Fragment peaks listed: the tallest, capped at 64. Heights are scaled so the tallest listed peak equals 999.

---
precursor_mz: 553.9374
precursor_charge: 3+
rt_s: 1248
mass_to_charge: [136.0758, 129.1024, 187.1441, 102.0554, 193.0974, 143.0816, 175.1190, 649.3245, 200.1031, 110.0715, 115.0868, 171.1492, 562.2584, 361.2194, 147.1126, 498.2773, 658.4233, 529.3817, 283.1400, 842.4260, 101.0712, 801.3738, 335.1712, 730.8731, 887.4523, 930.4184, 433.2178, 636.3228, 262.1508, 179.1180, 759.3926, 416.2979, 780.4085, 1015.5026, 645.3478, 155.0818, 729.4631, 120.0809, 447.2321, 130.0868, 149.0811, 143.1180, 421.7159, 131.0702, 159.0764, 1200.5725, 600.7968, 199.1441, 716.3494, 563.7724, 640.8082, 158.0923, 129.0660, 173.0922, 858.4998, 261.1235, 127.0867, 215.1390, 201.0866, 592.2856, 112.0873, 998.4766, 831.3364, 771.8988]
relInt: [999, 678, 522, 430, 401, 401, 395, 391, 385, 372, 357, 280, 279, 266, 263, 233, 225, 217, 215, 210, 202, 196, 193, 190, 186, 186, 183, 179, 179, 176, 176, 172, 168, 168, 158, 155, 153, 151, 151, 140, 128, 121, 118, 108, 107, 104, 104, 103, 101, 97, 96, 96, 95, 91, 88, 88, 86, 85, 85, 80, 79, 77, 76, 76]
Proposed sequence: AAGYPGQQQNFHSVR
Est. probability: 99%
Mods: none; Mass error: -0.6 ppm; Bonds covered: 11 of 14; Protein match: Forkhead box protein C1 (FOXC1, Q12948); Position in protein: 494-508; Organism: Homo sapiens
Identified fragments: 101.07 -> imm. Q | 110.07 -> imm. H | 112.09 -> imm. R-NH3 | 115.09 -> a2 | 120.08 -> imm. F | 136.08 -> imm. Y | 143.08 -> b2 | 158.09 -> y1-NH3 | 175.12 -> y1 | 200.10 -> b3 | 283.14 -> internal PGQ | 361.22 -> y3 | 498.28 -> y4 | 563.77 -> y9-NH3^2 | 592.29 -> y10-NH3^2 | 600.80 -> y10^2 | 640.81 -> y11-NH3^2 | 645.35 -> y5 | 649.32 -> y11^2 | 759.39 -> y6 | 887.45 -> y7 | 998.48 -> y8-NH3 | 1015.50 -> y8

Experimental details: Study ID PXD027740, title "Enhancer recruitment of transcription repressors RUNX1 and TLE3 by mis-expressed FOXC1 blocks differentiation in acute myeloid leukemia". Source species: Homo sapiens. Sample conditions: strain: Fujioka; material: cultured cells, crosslinked nuclear lysate; clinical group: acute myeloid leukemia; treatment: FOXC1 antibody pull-down; extract: RIME immunoprecipitate. The peptides come from proteins digested with trypsin. How were the spectra acquired? On Q Exactive, using HCD.